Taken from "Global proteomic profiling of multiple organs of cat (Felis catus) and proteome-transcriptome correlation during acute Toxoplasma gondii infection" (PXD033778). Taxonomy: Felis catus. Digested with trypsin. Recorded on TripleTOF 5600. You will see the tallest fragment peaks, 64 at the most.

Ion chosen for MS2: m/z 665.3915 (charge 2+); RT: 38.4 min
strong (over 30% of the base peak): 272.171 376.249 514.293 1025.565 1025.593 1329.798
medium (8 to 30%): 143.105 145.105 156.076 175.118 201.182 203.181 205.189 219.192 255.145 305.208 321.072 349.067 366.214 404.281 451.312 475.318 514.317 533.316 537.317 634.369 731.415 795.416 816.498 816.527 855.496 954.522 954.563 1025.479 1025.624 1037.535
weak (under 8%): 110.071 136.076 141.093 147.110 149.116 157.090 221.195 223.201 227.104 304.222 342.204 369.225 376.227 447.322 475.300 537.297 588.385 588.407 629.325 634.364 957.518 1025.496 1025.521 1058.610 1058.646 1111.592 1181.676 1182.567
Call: [iTRAQ8plex]-AVLGEQRPR
Confidence in the match: 0.95
Theoretical neutral mass: 1328.7831 Da; Matched intensity: 25%; Bonds covered: 5 of 8; Species: Felis catus; Measured neutral mass: 1328.768 Da
Labelled peaks:
| m/z | ion |
|---|---|
| 175.118 | y(1) |
| 272.171 | y(2) |
| 855.496 | y(7) |
| 954.563 | y(8) |
| 376.249 | b(1) |
| 475.318 | b(2) |
| 588.407 | b(3) |
| 1058.610 | b(7) |
| 255.145 | y(2)-NH3 |
| 447.322 | a(2) |